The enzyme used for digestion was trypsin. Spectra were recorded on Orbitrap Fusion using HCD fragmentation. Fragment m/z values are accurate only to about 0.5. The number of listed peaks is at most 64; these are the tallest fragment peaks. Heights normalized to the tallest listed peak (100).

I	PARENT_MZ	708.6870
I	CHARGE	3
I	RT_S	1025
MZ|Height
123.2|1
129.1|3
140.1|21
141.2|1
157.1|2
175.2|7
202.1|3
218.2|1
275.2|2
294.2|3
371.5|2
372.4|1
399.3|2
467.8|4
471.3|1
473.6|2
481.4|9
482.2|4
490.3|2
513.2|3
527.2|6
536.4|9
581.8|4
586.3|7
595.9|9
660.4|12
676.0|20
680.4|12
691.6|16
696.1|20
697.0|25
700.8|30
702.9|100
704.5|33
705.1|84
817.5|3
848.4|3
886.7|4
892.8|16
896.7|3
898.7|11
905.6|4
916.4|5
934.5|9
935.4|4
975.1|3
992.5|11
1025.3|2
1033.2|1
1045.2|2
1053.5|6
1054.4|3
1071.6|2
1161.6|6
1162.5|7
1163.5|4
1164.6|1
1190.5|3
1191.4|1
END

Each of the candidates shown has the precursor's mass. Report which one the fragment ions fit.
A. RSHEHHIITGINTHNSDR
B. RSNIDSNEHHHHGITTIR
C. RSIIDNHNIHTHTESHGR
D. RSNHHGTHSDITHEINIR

The answer is B, RSNIDSNEHHHHGITTIR.

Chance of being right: 99%
Annotated peaks:
- 175.2: y1
- 490.3: y4
- 660.4: y6
- 399.3: y7^2
- 934.5: y8
- 467.8: y8^2
- 1071.6: y9
- 536.4: y9^2
- 471.3: b4
- 916.4: b8
- 1053.5: b9
- 1190.5: b10
- 129.1: a1
- 595.9: b10^2 or y10-H2O^2
- 702.9: precursor-H2O^3
- 935.4: y8 M+1
- 1054.4: b9 M+1
- 1191.4: b10 M+1